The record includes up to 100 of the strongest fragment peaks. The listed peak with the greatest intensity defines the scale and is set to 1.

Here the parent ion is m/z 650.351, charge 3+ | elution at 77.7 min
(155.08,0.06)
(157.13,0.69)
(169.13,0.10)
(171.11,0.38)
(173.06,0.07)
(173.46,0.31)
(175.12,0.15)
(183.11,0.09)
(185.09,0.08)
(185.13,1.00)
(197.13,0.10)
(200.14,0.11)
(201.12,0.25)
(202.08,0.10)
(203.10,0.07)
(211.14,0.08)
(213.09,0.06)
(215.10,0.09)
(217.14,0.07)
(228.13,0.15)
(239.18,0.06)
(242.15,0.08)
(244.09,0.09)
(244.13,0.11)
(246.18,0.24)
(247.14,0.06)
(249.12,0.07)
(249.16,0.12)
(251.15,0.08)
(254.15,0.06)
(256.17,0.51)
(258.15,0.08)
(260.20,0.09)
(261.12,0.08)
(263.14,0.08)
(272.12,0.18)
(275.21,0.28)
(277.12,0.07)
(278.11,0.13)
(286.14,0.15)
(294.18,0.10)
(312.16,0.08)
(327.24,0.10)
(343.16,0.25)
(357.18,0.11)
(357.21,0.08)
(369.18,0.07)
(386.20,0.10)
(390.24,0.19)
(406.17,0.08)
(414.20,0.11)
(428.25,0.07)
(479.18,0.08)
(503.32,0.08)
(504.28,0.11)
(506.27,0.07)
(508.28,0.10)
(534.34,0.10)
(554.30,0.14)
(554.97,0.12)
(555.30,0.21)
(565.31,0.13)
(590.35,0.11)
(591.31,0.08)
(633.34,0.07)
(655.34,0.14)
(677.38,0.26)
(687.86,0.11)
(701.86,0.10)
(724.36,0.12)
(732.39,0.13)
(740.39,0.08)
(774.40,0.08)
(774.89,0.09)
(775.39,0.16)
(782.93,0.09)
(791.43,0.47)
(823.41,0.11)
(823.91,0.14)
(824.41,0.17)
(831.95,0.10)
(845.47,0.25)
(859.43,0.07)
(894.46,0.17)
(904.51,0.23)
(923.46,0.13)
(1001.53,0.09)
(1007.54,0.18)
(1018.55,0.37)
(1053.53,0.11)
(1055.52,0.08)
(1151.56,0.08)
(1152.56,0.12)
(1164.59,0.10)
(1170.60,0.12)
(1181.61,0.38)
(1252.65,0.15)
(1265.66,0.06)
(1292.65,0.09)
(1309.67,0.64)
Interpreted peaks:
m/z 275.21: y2
m/z 390.24: y3
m/z 503.32: y4
m/z 590.35: y5
m/z 677.38: y6
m/z 791.43: y7
m/z 904.51: y8
m/z 1018.55: y9
m/z 1181.61: y10
m/z 591.31: y10²⁺
m/z 1252.65: y11
m/z 1309.67: y12
m/z 655.34: y12²⁺
m/z 740.39: y14²⁺
m/z 185.13: b2
m/z 256.17: b3
m/z 774.40: y7-NH3
m/z 1001.53: y9-NH3
m/z 1164.59: y10-NH3
m/z 1292.65: y12-NH3
m/z 157.13: a2
m/z 228.13: GIG internal
m/z 242.15: AAV internal
m/z 272.12: VDG internal
m/z 286.14: AVD internal
m/z 343.16: AVDG internal
m/z 357.18: AAVD internal
m/z 357.21: LDK internal
m/z 406.17: GAYN internal
Peptide: LAAVDGIGAYNINSSLDKK
Estimated confidence: very strong
Modifications: none; Formula: C85H141N23O29; Matched intensity: 47%; Cleavages seen: 14 of 18; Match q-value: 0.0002; Protein's organism: Fusobacterium nucleatum; Neutral mass: 1948.031 Da; Order not shown by the fragments: L1-A2, V4-D5, G6-I7

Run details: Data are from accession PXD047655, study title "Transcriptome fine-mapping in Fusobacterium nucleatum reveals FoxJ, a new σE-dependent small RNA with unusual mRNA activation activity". The sample was sourced from Fusobacterium nucleatum subsp. nucleatum ATCC 23726. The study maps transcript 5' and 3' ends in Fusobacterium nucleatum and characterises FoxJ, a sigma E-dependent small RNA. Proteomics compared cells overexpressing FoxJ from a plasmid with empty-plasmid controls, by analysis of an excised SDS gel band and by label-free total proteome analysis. The sample: strain: ATCC 23726; material: cells; genome: NZ_CP028109.1. The proteins underwent trypsin digestion. These are HCD spectra acquired on Orbitrap Fusion.